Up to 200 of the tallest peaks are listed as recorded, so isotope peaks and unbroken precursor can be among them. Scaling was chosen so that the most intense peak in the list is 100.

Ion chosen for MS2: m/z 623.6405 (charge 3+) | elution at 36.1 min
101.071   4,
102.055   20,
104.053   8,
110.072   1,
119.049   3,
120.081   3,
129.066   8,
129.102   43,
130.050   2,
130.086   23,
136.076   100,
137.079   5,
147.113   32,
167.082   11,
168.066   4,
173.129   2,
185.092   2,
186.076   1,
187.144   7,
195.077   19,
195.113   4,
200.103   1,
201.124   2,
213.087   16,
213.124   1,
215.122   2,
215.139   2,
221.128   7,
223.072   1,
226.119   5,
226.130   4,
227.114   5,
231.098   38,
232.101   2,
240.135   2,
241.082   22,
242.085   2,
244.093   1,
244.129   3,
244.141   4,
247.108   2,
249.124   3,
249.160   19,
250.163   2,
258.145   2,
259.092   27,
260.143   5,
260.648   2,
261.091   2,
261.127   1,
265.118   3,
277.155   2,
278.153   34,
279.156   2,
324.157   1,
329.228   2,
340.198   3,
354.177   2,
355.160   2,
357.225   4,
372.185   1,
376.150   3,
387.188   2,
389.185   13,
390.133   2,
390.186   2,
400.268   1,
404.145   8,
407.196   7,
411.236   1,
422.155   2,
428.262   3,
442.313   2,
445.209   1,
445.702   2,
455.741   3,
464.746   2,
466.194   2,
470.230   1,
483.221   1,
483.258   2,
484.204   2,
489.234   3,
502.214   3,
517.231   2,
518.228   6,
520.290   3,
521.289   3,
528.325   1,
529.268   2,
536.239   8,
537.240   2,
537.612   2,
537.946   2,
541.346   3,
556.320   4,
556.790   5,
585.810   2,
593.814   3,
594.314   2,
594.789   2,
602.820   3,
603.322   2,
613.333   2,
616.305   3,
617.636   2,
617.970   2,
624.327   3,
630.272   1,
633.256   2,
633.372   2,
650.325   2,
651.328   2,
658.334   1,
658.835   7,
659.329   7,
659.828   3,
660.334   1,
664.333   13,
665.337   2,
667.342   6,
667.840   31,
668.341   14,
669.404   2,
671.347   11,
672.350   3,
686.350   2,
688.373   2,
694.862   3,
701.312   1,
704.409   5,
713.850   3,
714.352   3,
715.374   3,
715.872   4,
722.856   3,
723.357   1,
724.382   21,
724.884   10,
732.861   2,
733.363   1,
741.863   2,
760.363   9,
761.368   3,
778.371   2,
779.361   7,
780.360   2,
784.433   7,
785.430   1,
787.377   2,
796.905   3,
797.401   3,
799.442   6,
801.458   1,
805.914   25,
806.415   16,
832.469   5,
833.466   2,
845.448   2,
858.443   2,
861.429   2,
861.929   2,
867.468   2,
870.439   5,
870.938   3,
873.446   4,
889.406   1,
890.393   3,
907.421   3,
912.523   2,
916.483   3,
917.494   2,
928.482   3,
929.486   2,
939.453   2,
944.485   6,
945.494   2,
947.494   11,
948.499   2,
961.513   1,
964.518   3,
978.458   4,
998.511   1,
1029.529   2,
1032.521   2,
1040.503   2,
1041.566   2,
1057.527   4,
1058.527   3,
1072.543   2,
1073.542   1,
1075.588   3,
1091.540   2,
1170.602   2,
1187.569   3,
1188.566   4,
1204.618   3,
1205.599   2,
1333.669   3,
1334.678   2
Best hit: EEYISRLAQDKEEMK (confidence 0.99)
Mods: none
Formula: C79H129N21O29S
Calculated mass: 1867.8986 Da
Matched intensity: 70%
Cleavages seen: 13 of 14
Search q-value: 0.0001
Protein match: Golgin subfamily A member 2 (Golga2, Q921M4)
Taxon: Mus musculus
Observed mass: 1867.900 Da
Residues whose order the peaks leave open: S5-R6
Assigned peaks:
  101.071 immonium Q
  102.055 a1
  104.053 immonium M
  129.102 y1-H2O
  130.086 y1-NH3
  136.076 immonium Y
  137.079 immonium Y 13C
  147.113 y1
  173.129 internal IS-CO
  200.103 internal AQ
  201.124 internal IS
  226.130 internal SR-H2O
  231.098 a2
  232.101 a2 13C
  240.135 internal KE-H2O
  241.082 b2-H2O
  242.085 b2-H2O 13C
  244.093 internal QD
  244.129 internal DK
  244.141 internal SR
  249.160 internal YI-CO
  250.163 internal YI-CO 13C
  258.145 internal KE
  259.092 b2
  260.143 y2-H2O
  261.091 internal EM
  261.127 y2-NH3
  277.155 internal YI
  278.153 y2
  279.156 y2 13C
  324.157 y5-NH3++
  357.225 internal ISR
  372.185 internal QDK
  387.188 internal KEE
  389.185 y3-H2O
  390.133 internal EEM
  390.186 y3-H2O 13C
  404.145 b3-H2O
  407.196 y3
  422.155 b3
  428.262 internal SRLA
  445.209 y7-H2O++
  445.702 y7-NH3++
  483.258 y12+++
  502.214 internal DKEE
  517.231 b4-H2O
  518.228 y4-H2O
  520.290 internal YISR
  536.239 y4
  537.240 y4 13C
  537.612 y13+++
  537.946 y13+++ 13C
  617.636 precursor-H2O+++
  617.970 precursor-H2O+++ 13C
  658.334 b11-H2O++
  659.329 y11-NH3++
  659.828 y11-NH3++ 13C
  660.334 y11-NH3++ 13C2
  664.333 y5
  665.337 y5 13C
  667.342 b11++
  667.840 y11++
  668.341 y11++ 13C
  715.374 y12-H2O++
  715.872 y12-NH3++
  722.856 b12-H2O++
  723.357 b12-H2O++ 13C
  724.382 y12++
  724.884 y12++ 13C
  760.363 b6-H2O
  761.368 b6-H2O 13C
  778.371 b6
  779.361 y6
  780.360 y6 13C
  787.377 b13-H2O++
  796.905 y13-H2O++
  797.401 y13-H2O++ 13C
  805.914 y13++
  806.415 y13++ 13C
  861.429 y14-H2O++
  861.929 y14-H2O++ 13C
  870.439 y14++
  870.938 y14++ 13C
  873.446 b7-H2O
  889.406 y7-H2O
  890.393 y7-NH3
  907.421 y7
  944.485 b8-H2O
  945.494 b8-H2O 13C
  978.458 y8
  1072.543 b9-H2O
  1073.542 b9-H2O 13C
  1091.540 y9
  1187.569 b10-H2O
  1188.566 b10-H2O 13C
  1333.669 b11
  1334.678 b11 13C

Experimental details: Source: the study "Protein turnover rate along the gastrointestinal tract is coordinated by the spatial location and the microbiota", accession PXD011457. In terms of species, the sample is from Mus musculus. Sample details: fraction: SAX fraction pH 3. Digest: trypsin. The peptide ions were fragmented by HCD.